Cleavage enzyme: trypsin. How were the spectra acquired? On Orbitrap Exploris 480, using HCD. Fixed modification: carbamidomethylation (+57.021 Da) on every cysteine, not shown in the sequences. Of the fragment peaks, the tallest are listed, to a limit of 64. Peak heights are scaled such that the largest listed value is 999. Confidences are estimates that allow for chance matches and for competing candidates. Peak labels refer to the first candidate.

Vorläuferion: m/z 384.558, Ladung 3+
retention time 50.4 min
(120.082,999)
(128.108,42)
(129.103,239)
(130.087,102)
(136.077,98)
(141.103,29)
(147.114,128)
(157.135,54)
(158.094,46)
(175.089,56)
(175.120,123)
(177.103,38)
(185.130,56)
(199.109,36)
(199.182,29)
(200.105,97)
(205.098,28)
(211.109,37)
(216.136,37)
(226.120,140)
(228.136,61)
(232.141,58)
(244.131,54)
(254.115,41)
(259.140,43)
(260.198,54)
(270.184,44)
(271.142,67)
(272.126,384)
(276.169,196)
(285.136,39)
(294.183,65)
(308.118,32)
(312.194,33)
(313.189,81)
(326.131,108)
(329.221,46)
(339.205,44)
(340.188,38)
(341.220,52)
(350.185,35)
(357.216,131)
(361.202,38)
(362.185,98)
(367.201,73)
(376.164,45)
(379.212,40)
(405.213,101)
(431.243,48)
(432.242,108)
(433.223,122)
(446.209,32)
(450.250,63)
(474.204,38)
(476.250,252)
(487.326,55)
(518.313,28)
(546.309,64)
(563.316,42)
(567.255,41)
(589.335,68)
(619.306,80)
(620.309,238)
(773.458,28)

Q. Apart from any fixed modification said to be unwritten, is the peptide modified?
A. None to report.

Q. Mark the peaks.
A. y1 175.120; y2 276.169; y3 405.213; y4 476.250; y5 589.335; y7 773.458; b3 379.212; b4 450.250; y1-NH3 158.094; y2-NH3 259.140; b3-H2O 361.202; b3-NH3 362.185; b4-H2O 432.242; b4-NH3 433.223; b5-NH3 546.309

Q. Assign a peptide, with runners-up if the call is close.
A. QIHALIAETR (99%)